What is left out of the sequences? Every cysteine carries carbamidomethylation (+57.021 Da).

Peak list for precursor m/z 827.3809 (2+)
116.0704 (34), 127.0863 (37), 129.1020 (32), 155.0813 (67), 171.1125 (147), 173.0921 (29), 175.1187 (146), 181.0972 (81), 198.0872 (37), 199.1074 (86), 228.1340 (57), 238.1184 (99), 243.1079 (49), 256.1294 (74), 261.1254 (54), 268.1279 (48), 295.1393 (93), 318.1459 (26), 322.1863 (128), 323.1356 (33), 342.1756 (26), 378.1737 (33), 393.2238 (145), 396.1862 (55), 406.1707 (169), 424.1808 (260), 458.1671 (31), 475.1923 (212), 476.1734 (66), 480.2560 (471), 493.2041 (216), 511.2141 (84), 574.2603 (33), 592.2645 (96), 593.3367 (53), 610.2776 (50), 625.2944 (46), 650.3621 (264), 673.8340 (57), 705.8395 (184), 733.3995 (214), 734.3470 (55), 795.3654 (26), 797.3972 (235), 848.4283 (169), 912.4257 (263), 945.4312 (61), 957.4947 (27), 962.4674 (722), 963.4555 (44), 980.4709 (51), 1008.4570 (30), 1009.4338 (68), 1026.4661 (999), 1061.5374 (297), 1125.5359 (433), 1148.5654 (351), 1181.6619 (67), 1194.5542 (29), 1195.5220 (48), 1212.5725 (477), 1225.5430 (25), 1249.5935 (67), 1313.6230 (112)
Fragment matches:
1026.47 → y(9)
962.47 → y(9)-CH4SO
1212.57 → y(11)
480.26 → y(4)
1125.54 → y(10)
1148.57 → y(11)-CH4SO
1061.54 → y(10)-CH4SO
650.36 → y(6)
912.43 → y(8)
424.18 → b(5)-H2O
797.40 → y(7)
733.40 → y(7)-CH4SO
705.84 → y(13)²⁺
848.43 → y(8)-CH4SO
171.11 → int. GI
175.12 → y(1)
393.22 → y(3)
322.19 → y(2)
1313.62 → y(12)
238.12 → int. GPT-H2O
199.11 → int. PT
511.21 → b(6)-H2O
181.10 → int. PT-H2O
256.13 → int. GPT
1009.43 → y(9)-NH3
155.08 → int. GP
673.83 → y(13)-CH4SO²⁺
734.35 → y(14)²⁺
593.34 → y(5)
610.28 → b(7)-H2O
127.09 → int. GP-CO
323.14 → b(4)-H2O
1008.46 → y(9)-H2O
1194.55 → y(11)-H2O
318.15 → int. M[Oxidation]GI
Candidate peptides:
#1 EGGPTSVNDM[Oxidation]GISAFR: confident, 99%
Mass error: +0.5 ppm | Explained intensity: 79% | Bond coverage: 14 of 15 | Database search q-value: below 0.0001 | Protein match: Cullin family profile domain-containing protein (SMACR_06684, A0A8S8ZKM8) | Position in protein: 438-453 | Precursor neutral mass: 1652.747 Da

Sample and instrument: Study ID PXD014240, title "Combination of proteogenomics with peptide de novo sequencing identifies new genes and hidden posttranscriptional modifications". Species sampled: Sordaria macrospora. The sample: strain: R19027 (wild type); genotype: wild type; genome: PRJNA391581; material: mycelium; time: 7 days; medium: BMM liquid medium; method: trypsin digestion, pH 8. The proteins had been digested by trypsin.